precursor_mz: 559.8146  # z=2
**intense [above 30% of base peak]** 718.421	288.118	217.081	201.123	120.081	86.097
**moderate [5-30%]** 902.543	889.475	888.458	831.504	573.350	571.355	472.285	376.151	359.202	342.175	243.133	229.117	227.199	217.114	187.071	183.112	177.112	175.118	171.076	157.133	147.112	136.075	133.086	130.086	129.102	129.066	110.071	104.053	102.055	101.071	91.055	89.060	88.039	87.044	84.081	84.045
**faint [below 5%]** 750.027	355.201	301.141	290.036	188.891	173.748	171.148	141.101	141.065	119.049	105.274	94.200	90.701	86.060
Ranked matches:
#1 TDALFVLPSR: confident
PTMs: none
Mass error: +1.3 ppm
Matched intensity: 46%
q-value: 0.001
Protein match: RB binding protein 6, ubiquitin ligase (Rbbp6, A0ABK0LEQ4)
Species: Rattus norvegicus
Precursor neutral mass: 1117.615 Da
Residues the ladder does not order: T1-D2, P8-S9
Fragment assignments:
| m/z | ion |
|---|---|
| 175.118 | y(1)+ |
| 359.202 | y(3)+ |
| 472.285 | y(4)+ |
| 571.355 | y(5)+ |
| 718.421 | y(6)+ |
| 831.504 | y(7)+ |
| 902.543 | y(8)+ |
| 217.081 | b(2)+ |
| 288.118 | b(3)+ |
| 342.175 | y(3)-NH3+ |
| 187.071 | DA internal |
| 86.097 | imm L/I |
| 88.039 | imm D |
| 120.081 | imm F |

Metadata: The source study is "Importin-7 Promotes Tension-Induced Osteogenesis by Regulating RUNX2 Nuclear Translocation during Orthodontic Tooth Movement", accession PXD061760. Sample source (organism): Rattus norvegicus. Conditions of this sample: material: bone marrow mesenchymal stem cells (lysate); pull-down: anti-IPO7 antibody; extract: immunoprecipitate. The proteins underwent trypsin digestion. Instrument for these spectra: Q Exactive. Charge deconvolution was applied to those fragments whose charge was readable.